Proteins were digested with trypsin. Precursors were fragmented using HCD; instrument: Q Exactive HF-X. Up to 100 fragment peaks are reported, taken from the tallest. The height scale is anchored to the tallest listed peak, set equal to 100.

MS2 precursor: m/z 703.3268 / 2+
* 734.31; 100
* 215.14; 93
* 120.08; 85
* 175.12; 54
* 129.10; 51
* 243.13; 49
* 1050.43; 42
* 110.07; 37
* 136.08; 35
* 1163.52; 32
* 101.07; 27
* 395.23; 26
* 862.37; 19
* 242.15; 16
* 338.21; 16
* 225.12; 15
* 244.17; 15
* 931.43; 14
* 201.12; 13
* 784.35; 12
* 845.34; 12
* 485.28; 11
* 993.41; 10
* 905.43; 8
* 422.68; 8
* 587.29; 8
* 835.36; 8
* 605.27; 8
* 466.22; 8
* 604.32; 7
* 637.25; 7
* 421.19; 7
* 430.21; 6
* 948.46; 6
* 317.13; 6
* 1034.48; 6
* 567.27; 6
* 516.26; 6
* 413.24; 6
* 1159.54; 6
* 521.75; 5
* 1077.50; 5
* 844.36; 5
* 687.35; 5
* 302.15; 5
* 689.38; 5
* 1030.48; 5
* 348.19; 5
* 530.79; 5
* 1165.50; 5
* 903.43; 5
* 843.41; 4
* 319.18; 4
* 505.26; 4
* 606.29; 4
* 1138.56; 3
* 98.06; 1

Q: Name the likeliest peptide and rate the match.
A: {"EILGMQPSEMDR": "high, 99%"}

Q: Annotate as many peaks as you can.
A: 175.12 = y1; 421.19 = y3; 637.25 = y5; 734.31 = y6; 862.37 = y7; 993.41 = y8; 1050.43 = y9; 1163.52 = y10; 243.13 = b2; 844.36 = y7-H2O; 845.34 = y7-NH3; 422.68 = y7-H2O^2+; 225.12 = b2-H2O; 338.21 = b3-H2O; 395.23 = b4-H2O; 215.14 = a2; 302.15 = internal-LGM; 317.13 = internal-GMQ; 430.21 = internal-LGMQ; 101.07 = imm(Q)